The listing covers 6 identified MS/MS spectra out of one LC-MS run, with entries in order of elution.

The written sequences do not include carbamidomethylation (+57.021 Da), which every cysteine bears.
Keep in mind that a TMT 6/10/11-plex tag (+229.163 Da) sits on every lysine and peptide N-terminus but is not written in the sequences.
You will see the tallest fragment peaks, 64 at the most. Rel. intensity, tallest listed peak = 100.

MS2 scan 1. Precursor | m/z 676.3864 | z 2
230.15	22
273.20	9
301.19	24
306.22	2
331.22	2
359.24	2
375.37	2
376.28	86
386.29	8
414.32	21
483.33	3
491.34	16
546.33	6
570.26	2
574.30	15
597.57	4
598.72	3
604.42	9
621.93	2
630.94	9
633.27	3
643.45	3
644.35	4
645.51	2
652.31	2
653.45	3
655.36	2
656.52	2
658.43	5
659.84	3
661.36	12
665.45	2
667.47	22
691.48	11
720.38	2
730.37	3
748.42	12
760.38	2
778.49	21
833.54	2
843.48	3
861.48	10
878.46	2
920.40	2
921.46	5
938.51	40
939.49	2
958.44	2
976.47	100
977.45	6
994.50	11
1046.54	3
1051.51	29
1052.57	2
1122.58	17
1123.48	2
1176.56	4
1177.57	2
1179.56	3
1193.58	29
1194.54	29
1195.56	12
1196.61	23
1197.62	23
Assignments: [(376.28, "y1"), (491.34, "y2"), (604.42, "y3"), (691.48, "y4"), (778.49, "y5"), (938.51, "y6"), (1051.51, "y7"), (301.19, "b1"), (414.32, "b2"), (574.30, "b3"), (661.36, "b4"), (748.42, "b5"), (861.48, "b6"), (976.47, "b7"), (359.24, "y1-NH3"), (760.38, "y5-H2O"), (921.46, "y6-NH3"), (643.45, "b4-H2O"), (644.35, "b4-NH3"), (730.37, "b5-H2O"), (843.48, "b6-H2O"), (273.20, "a1"), (386.29, "a2"), (546.33, "a3"), (720.38, "a5"), (833.54, "a6"), (667.47, "precursor-H2O++"), (645.51, "b4-NH3 iso1"), (939.49, "y6 iso1"), (977.45, "b7 iso1"), (1052.57, "y7 iso1")]
Likeliest peptide: AICSSIDK
P(correct): 0.99
Lower-ranked matches: none
Error: -0.0 ppm | Bond coverage: 7 of 7

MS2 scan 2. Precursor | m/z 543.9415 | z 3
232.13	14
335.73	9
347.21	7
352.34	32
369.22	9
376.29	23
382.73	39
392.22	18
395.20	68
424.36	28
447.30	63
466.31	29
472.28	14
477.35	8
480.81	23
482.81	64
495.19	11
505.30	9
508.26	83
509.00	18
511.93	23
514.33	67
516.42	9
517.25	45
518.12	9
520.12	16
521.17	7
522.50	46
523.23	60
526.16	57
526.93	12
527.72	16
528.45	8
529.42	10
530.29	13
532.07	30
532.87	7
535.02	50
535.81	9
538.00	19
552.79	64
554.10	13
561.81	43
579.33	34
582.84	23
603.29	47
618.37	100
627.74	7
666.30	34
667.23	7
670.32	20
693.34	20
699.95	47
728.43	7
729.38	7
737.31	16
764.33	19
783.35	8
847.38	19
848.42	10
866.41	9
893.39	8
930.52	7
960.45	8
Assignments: [(369.22, "y3"), (466.31, "y4"), (523.23, "y5"), (670.32, "y6"), (335.73, "y6++"), (783.35, "y7"), (392.22, "y7++"), (930.52, "y8"), (514.33, "y9++"), (472.28, "b2"), (603.29, "b3"), (847.38, "b5"), (960.45, "b6"), (480.81, "b6++"), (554.10, "b7++"), (582.84, "b8++"), (728.43, "b11++"), (538.00, "precursor-H2O+++"), (848.42, "b5 iso1")]
Likeliest peptide: NQMPM(+15.99)LM(+15.99)GPPPR
P(correct): 0.98
Lower-ranked matches: none
Error: -0.8 ppm | Bond coverage: 9 of 11

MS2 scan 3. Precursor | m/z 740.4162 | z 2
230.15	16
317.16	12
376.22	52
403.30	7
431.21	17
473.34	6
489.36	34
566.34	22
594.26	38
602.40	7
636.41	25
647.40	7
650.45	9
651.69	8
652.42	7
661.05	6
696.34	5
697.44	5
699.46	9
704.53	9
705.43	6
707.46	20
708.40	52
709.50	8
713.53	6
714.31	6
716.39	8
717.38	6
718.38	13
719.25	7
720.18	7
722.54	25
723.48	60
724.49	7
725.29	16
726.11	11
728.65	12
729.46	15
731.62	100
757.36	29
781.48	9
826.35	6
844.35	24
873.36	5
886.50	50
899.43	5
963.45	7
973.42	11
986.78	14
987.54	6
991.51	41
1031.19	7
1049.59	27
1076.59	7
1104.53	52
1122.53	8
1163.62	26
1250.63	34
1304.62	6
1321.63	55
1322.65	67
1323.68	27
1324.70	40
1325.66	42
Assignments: [(376.22, "y1"), (489.36, "y2"), (636.41, "y3"), (723.48, "y4"), (886.50, "y5"), (1049.59, "y6"), (1163.62, "y7"), (317.16, "b1"), (431.21, "b2"), (594.26, "b3"), (757.36, "b4"), (844.35, "b5"), (991.51, "b6"), (1104.53, "b7"), (826.35, "b5-H2O"), (973.42, "b6-H2O"), (403.30, "a2"), (566.34, "a3"), (963.45, "a6"), (1076.59, "a7"), (731.62, "precursor-H2O++"), (724.49, "y4 iso1")]
Likeliest peptide: SNYYSFIK
P(correct): 0.99
Lower-ranked matches: none
Error: +0.2 ppm | Bond coverage: 7 of 7

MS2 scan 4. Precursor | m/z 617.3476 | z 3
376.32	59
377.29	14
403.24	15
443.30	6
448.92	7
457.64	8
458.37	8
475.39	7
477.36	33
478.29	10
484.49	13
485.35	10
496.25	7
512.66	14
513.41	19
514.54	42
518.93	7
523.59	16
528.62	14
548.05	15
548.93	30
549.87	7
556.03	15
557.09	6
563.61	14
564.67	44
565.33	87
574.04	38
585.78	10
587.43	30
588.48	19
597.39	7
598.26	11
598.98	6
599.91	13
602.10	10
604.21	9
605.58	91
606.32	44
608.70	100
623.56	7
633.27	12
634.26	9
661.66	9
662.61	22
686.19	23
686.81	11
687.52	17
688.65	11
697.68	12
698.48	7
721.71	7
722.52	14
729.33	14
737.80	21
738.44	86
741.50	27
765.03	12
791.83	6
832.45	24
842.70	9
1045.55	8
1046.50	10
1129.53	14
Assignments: [(376.32, "y1"), (477.36, "y2"), (605.58, "y3"), (633.27, "b3"), (1045.55, "b7"), (523.59, "b7++"), (574.04, "b8++"), (623.56, "b9++"), (737.80, "b11++"), (514.54, "b7-H2O++"), (687.52, "b10++ or y4-NH3"), (377.29, "y1 iso1"), (478.29, "y2 iso1")]
Likeliest peptide: CGWPTTITVQTK
P(correct): 0.90
Lower-ranked matches: none
Error: +2.0 ppm | Bond coverage: 6 of 11

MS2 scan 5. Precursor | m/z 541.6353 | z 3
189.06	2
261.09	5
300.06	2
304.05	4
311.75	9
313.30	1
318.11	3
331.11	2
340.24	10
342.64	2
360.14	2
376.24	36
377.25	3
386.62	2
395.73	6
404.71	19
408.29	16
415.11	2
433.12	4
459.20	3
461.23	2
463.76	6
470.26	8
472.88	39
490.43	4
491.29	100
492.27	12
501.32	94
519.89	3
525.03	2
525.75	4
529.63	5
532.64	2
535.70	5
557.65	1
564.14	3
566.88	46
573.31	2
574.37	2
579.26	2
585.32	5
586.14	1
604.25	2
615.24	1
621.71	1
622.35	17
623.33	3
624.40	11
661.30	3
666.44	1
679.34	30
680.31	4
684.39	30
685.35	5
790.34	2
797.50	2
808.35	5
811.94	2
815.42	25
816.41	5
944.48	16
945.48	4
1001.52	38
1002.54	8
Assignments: [(376.24, "y1"), (491.29, "y2"), (622.35, "y3"), (311.75, "y3++"), (679.34, "y4"), (340.24, "y4++"), (808.35, "y5"), (404.71, "y5++"), (470.26, "y6++"), (519.89, "y7++"), (585.32, "b3"), (684.39, "b4"), (815.42, "b5"), (408.29, "b5++"), (944.48, "b6"), (472.88, "b6++"), (1001.52, "b7"), (501.32, "b7++"), (566.88, "b8++"), (624.40, "b9++"), (661.30, "y4-H2O"), (395.73, "y5-H2O++"), (461.23, "y6-H2O++"), (797.50, "b5-H2O"), (463.76, "b6-H2O++"), (377.25, "y1 iso1"), (492.27, "y2 iso1"), (586.14, "b3 iso1"), (623.33, "y3 iso1"), (680.31, "y4 iso1"), (685.35, "b4 iso1"), (816.41, "b5 iso1"), (945.48, "b6 iso1"), (1002.54, "b7 iso1")]
Likeliest peptide: LLEVMEGMDK
P(correct): 0.99
Lower-ranked matches: none
Error: +1.0 ppm | Bond coverage: 7 of 9

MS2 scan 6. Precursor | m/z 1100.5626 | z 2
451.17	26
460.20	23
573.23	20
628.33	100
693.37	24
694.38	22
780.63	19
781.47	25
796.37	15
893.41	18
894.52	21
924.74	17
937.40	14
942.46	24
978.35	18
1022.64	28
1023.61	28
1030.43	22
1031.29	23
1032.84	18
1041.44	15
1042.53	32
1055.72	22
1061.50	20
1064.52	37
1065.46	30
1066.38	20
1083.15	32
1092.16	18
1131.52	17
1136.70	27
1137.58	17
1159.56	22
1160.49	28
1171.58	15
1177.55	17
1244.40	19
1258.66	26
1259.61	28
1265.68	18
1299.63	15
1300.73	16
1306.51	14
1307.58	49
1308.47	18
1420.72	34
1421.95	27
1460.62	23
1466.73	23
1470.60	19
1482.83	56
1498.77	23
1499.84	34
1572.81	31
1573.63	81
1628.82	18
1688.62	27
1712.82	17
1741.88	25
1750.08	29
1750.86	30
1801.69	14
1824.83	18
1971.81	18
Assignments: [(451.17, "y3"), (942.46, "y8"), (1041.44, "y9"), (1299.63, "y11"), (1572.81, "y13"), (628.33, "b4"), (1030.43, "b7"), (1159.56, "b8"), (1258.66, "b9"), (1750.08, "b14"), (1023.61, "y9-H2O")]
Likeliest peptide: GLLDLCEEVFGTADLYR
P(correct): 0.90
Lower-ranked matches: none
Error: +1.0 ppm | Bond coverage: 6 of 16

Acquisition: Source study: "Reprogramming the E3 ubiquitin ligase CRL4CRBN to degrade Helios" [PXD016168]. The origin of the sample is Homo sapiens. Sample details: run type: fraction series; strain: Jurkat; material: cells; health: T-cell acute lymphoblastic leukemia cell line; time: 4 hours; tmt channels: vehicle (DMSO) x3, ALV1 1 µM, ALV2 1 µM; fraction: 1. Digestion enzyme: trypsin. Run on Orbitrap Fusion Lumos, fragmented with CID. Expect fragment mass errors of up to 0.5 m/z.